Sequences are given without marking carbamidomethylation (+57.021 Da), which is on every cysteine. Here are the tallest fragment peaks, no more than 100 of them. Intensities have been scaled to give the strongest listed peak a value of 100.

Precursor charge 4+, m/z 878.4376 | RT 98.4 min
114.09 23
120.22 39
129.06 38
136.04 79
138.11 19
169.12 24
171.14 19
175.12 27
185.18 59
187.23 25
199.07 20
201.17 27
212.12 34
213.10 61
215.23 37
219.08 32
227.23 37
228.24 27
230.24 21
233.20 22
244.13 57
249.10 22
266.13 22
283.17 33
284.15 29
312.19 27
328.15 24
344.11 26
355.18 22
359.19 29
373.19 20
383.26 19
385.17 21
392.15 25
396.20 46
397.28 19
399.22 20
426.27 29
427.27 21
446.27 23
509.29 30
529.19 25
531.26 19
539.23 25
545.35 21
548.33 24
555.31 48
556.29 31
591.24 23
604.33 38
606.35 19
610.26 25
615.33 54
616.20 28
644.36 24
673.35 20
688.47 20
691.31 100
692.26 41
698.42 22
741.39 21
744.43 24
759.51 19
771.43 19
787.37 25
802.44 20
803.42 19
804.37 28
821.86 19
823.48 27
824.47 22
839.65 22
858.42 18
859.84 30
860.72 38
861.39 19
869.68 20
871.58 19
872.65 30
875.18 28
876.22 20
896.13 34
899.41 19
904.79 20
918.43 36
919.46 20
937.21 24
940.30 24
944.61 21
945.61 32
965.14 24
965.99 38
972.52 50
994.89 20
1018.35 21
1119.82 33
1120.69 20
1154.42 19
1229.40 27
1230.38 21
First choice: NPALITMFDRPTFSAGAVYIDPDVNISGTSPSR isolated at M+1
Confidence in the match: 30%
Could also be: NPALITMFDR(cit)PTFSAGAVYIDPDVNISGTSPSR, probability 25%; NPALITMFDRPTFSAGAVYIDPDVN(deam)ISGTSPSR, probability 20%
Neutral mass: 3509.721 Da (M+1 peak)
Assignments (first sequence):
- 120.22: imm. F
- 136.04: imm. Y
- 175.12: y1
- 212.12: b2
- 266.13: b3-NH3
- 283.17: b3
- 359.19: y3
- 396.20: b4
- 446.27: y4
- 509.29: b5
- 604.33: y6
- 610.26: b6
- 615.33: y12^2
- 691.31: y7
- 692.26: y7 isotope
- 741.39: b7
- 804.37: y8
- 860.72: y16^2 or b16^2
- 896.13: y17^2 or b17^2
- 918.43: y9
- 919.46: y9 isotope
- 945.61: b18^2

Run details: This one is from Salmonella phage SPN3US. Sample conditions: material: cells; medium: M9CA medium with glucose. Proteins were digested with trypsin. Mass spectrometer: Orbitrap Fusion Lumos. The fragment scans are low resolution (about ±0.5 m/z).